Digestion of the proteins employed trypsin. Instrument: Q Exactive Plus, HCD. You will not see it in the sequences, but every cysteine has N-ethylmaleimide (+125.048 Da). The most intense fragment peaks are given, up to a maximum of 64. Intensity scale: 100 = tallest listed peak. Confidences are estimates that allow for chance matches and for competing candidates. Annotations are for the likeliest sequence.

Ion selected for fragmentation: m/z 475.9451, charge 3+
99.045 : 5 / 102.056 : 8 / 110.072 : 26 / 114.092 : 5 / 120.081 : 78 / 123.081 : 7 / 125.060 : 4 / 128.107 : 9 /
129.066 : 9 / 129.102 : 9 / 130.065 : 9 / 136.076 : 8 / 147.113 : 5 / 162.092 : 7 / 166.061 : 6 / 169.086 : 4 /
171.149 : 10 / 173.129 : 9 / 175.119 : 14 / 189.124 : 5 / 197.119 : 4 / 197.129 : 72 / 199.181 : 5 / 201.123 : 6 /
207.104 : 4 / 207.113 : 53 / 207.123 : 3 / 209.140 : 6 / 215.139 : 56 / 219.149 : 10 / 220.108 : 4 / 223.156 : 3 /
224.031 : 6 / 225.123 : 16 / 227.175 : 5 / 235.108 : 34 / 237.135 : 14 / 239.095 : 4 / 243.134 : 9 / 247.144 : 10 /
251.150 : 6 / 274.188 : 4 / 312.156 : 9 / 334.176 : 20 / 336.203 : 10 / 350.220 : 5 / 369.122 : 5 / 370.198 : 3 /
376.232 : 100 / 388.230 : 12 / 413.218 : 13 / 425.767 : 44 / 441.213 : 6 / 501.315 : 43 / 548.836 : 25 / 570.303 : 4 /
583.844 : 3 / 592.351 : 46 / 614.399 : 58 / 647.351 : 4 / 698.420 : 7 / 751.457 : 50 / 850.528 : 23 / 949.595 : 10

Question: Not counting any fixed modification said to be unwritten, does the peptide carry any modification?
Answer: No, none.

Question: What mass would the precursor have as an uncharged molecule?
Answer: 1424.813 Da, calculated as (m/z − 1.00728) × 3.

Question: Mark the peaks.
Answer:
102.056: a1+
110.072: Imm-H
120.081: Imm-F
173.129: int LS-CO
175.119: y1+
199.181: int LL-CO
201.123: int LS
207.113: int SF-CO
209.140: int VH-CO
215.139: a2+
219.149: int FV-CO
223.156: int HL-CO
225.123: b2-H2O+
227.175: int LL
235.108: int SF
237.135: int VH
243.134: b2+
247.144: int FV
251.150: int HL
274.188: y2+
312.156: b3-H2O+
334.176: int SFV
336.203: int VVH
350.220: int VHL
376.232: y6++
388.230: y3+
425.767: y7++
501.315: y4+
548.836: y9++
583.844: y10-NH3++
592.351: y10++
614.399: y5+
751.457: y6+
850.528: y7+
949.595: y8+

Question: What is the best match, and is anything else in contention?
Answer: ELSFVVHLLNVR [high]

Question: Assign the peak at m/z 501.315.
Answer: That's y4+ at m/z 501.315, in other words the last 4 residues (LNVR), charge 1+.

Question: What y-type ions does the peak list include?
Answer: y1, y2, y3, y4, y5, y6, y7, y8, y9 and y10.